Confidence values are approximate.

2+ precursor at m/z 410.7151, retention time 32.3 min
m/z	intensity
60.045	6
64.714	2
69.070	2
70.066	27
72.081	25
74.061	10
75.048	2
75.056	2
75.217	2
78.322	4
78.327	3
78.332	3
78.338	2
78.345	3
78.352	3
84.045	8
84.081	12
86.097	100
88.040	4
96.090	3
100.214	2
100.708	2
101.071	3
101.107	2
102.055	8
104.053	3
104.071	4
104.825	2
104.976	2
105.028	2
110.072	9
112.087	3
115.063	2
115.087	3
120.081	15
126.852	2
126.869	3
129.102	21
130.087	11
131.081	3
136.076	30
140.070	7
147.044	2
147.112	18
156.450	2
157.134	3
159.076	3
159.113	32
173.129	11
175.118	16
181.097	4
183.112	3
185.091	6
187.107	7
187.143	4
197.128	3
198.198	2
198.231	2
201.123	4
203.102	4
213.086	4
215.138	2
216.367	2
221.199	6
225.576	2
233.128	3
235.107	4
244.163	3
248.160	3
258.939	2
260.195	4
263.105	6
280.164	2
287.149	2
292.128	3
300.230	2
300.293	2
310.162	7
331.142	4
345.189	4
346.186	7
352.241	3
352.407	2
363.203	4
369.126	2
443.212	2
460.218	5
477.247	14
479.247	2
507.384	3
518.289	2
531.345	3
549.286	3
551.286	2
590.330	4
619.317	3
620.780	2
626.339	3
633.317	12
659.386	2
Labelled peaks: 86.10: imm(L/I) | 129.10: y1-H2O | 147.11: y1 | 477.25: y4 | 84.08: imm(K-NH3) | 130.09: y1-NH3 | 74.06: imm(T) | 84.05: imm(E-H2O) | 102.06: a1 | 346.19: y6(2+) | 460.22: y4-NH3 | 331.14: internal INC | 203.10: a2 | 590.33: y5 | 260.20: y2 | 213.09: b2-H2O | 363.20: y3 | 101.11: imm(K)
Candidates, best first:
* ETINCLK	95%
Molecular formula: C34H61N9O12S | Bonds covered: 6 of 6 | Organism: Homo sapiens | Observed mass: 819.416 Da | Order not fixed by the main ion series: none

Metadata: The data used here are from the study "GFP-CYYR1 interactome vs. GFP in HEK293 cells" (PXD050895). Species of origin: Homo sapiens. Sample details: strain: HEK293; material: cell lysate; extract: GFP-Trap affinity pull-down. The proteins had been digested by trypsin. Acquisition: HCD on Q Exactive HF-X.